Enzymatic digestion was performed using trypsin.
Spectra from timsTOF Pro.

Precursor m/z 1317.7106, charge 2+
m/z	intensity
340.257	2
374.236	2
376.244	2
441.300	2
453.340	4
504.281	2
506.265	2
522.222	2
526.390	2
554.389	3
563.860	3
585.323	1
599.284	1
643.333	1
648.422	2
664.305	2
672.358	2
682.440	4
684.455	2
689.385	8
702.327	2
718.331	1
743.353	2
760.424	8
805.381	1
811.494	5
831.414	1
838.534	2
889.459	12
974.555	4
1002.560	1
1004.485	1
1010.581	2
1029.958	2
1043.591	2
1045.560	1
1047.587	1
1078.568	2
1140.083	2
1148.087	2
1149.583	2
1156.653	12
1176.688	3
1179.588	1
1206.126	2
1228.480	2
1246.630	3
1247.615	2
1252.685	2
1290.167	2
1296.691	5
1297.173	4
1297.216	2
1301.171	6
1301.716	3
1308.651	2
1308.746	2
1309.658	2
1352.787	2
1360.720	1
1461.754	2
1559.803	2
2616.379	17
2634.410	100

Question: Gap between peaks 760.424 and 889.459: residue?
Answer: The distance between the peaks is 129.035, which fits the residue mass of glutamate (E), 129.043.

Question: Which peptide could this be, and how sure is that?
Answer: LIILTQEYTVTLEDLEASVENLK
Conf.: almost certain

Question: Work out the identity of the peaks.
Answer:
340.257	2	b3+
374.236	2	y3+
376.244	2	none
441.300	2	none
453.340	4	b4+
504.281	2	none
506.265	2	none
522.222	2	int. TQEY
526.390	2	none
554.389	3	b5+
563.860	3	none
585.323	1	y5-NH3+
599.284	1	none
643.333	1	none
648.422	2	none
664.305	2	none
672.358	2	y6-NH3+
682.440	4	b6+
684.455	2	none
689.385	8	y6+
702.327	2	none
718.331	1	none
743.353	2	none
760.424	8	y7+
805.381	1	none
811.494	5	b7+
831.414	1	none
838.534	2	none
889.459	12	y8+
974.555	4	b8+
1002.560	1	y9+
1004.485	1	none
1010.581	2	none
1029.958	2	none
1043.591	2	none
1045.560	1	none
1047.587	1	none
1078.568	2	none
1140.083	2	none
1148.087	2	y20++
1149.583	2	none
1156.653	12	b10-H2O+
1176.688	3	none
1179.588	1	none
1206.126	2	none
1228.480	2	none
1246.630	3	y11+
1247.615	2	none
1252.685	2	none
1290.167	2	none
1296.691	5	none
1297.173	4	none
1297.216	2	none
1301.171	6	none
1301.716	3	none
1308.651	2	none
1308.746	2	none
1309.658	2	none
1352.787	2	none
1360.720	1	none
1461.754	2	none
1559.803	2	y14+
2616.379	17	none
2634.410	100	p+